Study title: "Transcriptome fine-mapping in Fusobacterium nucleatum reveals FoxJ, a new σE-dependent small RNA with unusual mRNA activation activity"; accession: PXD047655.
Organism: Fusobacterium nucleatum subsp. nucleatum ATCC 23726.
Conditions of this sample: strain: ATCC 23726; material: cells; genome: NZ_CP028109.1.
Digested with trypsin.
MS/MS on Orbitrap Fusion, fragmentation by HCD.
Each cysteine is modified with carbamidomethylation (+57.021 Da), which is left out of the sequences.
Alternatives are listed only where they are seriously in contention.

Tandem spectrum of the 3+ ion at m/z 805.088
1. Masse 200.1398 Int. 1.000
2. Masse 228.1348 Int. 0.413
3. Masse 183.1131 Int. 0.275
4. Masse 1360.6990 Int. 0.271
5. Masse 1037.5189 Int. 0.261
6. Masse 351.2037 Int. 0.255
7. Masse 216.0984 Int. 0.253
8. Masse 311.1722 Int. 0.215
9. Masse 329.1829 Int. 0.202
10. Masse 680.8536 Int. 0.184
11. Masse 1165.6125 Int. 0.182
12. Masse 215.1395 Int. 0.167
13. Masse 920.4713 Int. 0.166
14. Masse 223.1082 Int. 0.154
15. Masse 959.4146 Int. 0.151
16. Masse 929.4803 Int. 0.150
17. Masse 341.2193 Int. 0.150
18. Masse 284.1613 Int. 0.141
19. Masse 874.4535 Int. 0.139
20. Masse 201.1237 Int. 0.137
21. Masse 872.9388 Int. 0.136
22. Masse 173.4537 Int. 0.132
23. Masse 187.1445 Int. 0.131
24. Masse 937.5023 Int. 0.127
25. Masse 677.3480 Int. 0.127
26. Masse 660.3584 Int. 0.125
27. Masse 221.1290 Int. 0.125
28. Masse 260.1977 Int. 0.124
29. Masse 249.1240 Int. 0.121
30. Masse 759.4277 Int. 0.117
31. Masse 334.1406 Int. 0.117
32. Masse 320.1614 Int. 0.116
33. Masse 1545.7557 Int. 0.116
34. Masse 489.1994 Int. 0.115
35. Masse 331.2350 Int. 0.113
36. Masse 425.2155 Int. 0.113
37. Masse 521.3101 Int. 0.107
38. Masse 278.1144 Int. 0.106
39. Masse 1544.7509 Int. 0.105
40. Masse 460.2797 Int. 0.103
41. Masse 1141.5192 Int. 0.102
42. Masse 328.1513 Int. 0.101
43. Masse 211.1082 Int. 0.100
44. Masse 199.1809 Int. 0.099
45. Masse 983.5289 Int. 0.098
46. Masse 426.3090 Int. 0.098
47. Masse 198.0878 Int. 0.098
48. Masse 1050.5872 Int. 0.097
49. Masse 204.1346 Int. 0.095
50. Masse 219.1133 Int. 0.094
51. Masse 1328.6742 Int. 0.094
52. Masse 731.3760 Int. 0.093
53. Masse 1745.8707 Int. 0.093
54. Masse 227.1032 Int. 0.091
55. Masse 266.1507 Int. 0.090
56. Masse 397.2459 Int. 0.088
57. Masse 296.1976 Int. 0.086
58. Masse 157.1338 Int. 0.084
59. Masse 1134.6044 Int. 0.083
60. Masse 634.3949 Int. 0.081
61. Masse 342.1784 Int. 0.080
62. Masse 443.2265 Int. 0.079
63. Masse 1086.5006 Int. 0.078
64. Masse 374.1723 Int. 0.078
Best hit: NLNTIISIDTYKYDVAEEAIK
Assignment confidence: 99%
Other contenders: none close
Calculated monoisotopic mass: 2412.2424 Da | Matched intensity: 44% | Cleavages seen: 15 of 20 | Protein match: Dihydropteroate synthase (folP, D5RF44) | Residues: 90-110 | Taxon: Fusobacterium nucleatum | Neutral mass: 2412.242 Da | Order not fixed by the main ion series: N1-L2, S7-I8, D9-T10, A16-E17, I20-K21
Labelled peaks: {"a2": 200.14, "b2-NH3": 211.11, "b2": 228.13, "y2": 260.20, "internal LNT-H2O": 311.17, "internal LNT": 329.18, "y3": 331.24, "b3": 342.18, "b4-H2O": 425.22, "b4": 443.23, "y4": 460.28, "y6": 660.36, "y7": 759.43, "y15++": 872.94, "y8": 874.45, "y16-H2O++": 920.47, "y16++": 929.48, "y9": 1037.52, "y10": 1165.61, "y11": 1328.67, "y13": 1544.75, "y13 isotope": 1545.76}